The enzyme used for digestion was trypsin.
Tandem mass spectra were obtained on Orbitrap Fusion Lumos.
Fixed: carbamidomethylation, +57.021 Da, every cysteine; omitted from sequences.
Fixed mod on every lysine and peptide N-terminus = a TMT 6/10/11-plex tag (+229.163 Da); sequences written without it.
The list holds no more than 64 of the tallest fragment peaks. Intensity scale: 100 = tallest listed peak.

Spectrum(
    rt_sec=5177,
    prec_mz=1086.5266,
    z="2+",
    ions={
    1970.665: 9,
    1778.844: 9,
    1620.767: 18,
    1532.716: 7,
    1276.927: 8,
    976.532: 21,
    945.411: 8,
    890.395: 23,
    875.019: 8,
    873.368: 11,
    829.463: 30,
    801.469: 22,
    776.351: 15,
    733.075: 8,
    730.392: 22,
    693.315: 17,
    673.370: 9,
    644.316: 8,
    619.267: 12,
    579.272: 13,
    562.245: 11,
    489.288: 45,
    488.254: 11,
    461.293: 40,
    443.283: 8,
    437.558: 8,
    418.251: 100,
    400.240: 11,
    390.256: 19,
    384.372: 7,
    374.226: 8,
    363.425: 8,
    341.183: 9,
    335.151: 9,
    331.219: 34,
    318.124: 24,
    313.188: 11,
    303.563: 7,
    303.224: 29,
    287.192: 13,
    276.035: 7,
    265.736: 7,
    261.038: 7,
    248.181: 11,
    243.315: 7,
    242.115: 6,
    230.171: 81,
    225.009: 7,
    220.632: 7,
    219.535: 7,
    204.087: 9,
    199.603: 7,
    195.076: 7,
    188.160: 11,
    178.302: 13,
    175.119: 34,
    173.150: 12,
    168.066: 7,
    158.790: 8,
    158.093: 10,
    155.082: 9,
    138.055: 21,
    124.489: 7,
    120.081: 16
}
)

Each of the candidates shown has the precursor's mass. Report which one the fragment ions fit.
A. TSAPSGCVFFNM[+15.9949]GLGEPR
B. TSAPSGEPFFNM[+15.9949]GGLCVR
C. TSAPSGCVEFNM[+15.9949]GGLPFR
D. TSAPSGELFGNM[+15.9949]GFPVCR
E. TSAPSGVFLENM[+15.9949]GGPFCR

TSAPSGVFLENM[+15.9949]GGPFCR, option E. b and y ions matched to peaks: 6 for A, 6 for B, 6 for C, 7 for D and 11 for E.

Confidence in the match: 99%
Marked peaks: b2 at 418.251 | cleaved tag at 230.171 | b3 at 489.288 | a3 at 461.293 | y1 at 175.119 | b1 at 331.219 | b7 at 829.463 | a1 at 303.224 | y2-NH3 at 318.124 | y8-CH4SO at 890.395 | b6 at 730.392 | a7 at 801.469 | b8 at 976.532 | a2 at 390.256 | y6 at 693.315 | imm(F) at 120.081 | y7-CH4SO at 776.351 | y4 at 579.272 | y5-NH3 at 619.267 | PSGVF internal at 488.254 | y4-NH3 at 562.245 | b2-H2O at 400.240 | y1-NH3 at 158.093 | y2 at 335.151 | b5 at 673.370 | PSGV internal at 341.183 | GP internal at 155.082 | PSG internal at 242.115